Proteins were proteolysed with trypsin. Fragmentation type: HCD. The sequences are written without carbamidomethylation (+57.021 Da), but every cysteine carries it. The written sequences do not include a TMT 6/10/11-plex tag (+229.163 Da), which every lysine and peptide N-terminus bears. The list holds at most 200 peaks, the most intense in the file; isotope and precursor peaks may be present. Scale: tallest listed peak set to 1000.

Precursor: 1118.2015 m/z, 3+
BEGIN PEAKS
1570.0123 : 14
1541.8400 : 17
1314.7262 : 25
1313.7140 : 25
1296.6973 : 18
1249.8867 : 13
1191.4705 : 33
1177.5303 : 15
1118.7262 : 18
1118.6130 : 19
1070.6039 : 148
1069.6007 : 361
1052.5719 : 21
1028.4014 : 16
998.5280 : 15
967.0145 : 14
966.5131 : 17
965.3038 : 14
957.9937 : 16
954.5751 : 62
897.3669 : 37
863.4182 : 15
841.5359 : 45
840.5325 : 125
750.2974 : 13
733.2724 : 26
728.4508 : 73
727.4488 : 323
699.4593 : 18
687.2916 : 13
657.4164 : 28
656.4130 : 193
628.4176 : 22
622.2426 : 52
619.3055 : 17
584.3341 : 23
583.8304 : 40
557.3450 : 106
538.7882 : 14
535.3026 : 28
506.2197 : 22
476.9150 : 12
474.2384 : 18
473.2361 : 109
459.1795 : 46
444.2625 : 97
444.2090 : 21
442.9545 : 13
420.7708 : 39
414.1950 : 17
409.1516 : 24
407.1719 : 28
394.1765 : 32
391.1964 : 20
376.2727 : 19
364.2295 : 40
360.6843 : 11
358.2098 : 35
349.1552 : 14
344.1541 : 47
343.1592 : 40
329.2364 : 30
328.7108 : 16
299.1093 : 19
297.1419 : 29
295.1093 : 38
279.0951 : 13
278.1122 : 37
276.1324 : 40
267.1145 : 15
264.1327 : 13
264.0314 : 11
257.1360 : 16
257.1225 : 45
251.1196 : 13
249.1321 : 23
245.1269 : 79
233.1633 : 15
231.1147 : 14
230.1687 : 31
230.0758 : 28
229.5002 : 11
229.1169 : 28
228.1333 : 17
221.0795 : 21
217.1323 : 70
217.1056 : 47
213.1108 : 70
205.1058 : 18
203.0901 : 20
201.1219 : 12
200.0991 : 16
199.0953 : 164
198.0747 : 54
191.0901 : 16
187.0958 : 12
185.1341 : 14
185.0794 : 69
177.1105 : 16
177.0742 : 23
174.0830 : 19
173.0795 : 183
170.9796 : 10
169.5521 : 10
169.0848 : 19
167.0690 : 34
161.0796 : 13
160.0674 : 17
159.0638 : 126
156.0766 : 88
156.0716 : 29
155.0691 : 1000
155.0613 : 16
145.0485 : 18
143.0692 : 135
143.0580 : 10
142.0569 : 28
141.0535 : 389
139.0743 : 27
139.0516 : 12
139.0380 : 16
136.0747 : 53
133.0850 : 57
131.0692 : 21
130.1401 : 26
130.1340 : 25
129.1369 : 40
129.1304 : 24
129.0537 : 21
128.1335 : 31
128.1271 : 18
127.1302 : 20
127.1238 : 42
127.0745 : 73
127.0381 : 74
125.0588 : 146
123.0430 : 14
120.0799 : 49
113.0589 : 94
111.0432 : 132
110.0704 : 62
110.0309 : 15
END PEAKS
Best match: VDIVAINDPFIDLNYMVYMFQYDSTH [99%]
Formula: C152[13C]4H227N32[15N]O45S2
Mass error: -6.2 ppm
Bonds covered: 19 of 25
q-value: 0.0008
Observed mass: 3351.583 Da
Peptide ends: one end was not made by the enzyme
Residues whose order the peaks leave open: P9-F10, I11-D12, L13-V17
Annotation: 110.0704 imm H, 120.0799 imm F, 127.1238 reporter, 127.1302 reporter, 128.1271 reporter, 128.1335 reporter, 129.1304 reporter, 129.1369 reporter, 130.1340 reporter, 130.1401 reporter, 136.0747 imm Y, 156.0766 y1, 230.1687 whole tag, 257.1225 y2, 329.2364 b1, 343.1592 internal-IND, 344.1541 y3, 358.2098 internal-PFI, 391.1964 internal-LNY, 394.1765 internal-YMV, 407.1719 internal-MFQ, 409.1516 internal-NYM, 414.1950 internal-AIND, 444.2625 b2, 459.1795 y4, 473.2361 internal-DPFI, 474.2384 internal-DPFI isotope, 506.2197 internal-DLNY, 557.3450 b3, 622.2426 y5, 628.4176 a4, 656.4130 b4, 657.4164 b4 isotope, 699.4593 a5, 727.4488 b5, 728.4508 b5 isotope, 733.2724 y6-NH3, 750.2974 y6, 840.5325 b6, 841.5359 b6 isotope, 897.3669 y7, 954.5751 b7, 1028.4014 y8, 1052.5719 b8-NH3, 1069.6007 b8, 1070.6039 b8 isotope, 1191.4705 y9, 1296.6973 b10-NH3, 1313.7140 b10, 1314.7262 b10 isotope, 1541.8400 b12